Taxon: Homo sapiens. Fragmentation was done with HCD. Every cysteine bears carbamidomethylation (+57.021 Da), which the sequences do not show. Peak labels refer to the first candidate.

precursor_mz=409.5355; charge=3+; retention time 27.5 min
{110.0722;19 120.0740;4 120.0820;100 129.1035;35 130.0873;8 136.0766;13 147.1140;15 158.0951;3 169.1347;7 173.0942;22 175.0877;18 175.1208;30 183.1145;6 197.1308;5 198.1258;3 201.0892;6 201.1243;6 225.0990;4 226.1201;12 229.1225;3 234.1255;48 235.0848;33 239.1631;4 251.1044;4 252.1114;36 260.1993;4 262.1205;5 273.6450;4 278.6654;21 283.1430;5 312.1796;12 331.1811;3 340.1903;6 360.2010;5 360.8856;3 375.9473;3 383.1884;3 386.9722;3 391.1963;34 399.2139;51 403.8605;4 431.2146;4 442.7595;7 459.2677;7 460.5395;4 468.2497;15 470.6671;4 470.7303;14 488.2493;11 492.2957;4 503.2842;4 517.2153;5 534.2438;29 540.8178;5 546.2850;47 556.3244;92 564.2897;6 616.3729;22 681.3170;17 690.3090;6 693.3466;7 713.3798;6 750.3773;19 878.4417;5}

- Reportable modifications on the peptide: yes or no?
  No reportable modification.

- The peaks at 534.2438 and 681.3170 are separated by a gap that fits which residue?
  The step is 147.0732; phenylalanine (F) has residue mass 147.0684 and matches it.

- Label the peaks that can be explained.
  * 175.1208 = y(1)
* 312.1796 = y(2)
* 399.2139 = y(3)
* 546.2850 = y(4)
* 273.6450 = y(4)²⁺
* 693.3466 = y(5)
* 750.3773 = y(6)
* 878.4417 = y(7)
* 488.2493 = y(8)²⁺
* 252.1114 = b(2)
* 175.0877 = b(3)²⁺
* 534.2438 = b(5)
* 681.3170 = b(6)
* 158.0951 = y(1)-NH3
* 431.2146 = y(7)-NH3²⁺
* 235.0848 = b(2)-NH3
* 517.2153 = b(5)-NH3
* 403.8605 = p-NH3³⁺
* 198.1258 = int PQ-CO
* 225.0990 = int SH
* 226.1201 = int PQ
* 283.1430 = int PQG
* 110.0722 = immonium H
* 120.0820 = immonium F

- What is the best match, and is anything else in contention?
  NHPQGFFSHR, 99%

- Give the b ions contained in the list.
  b2, b3, b5 and b6.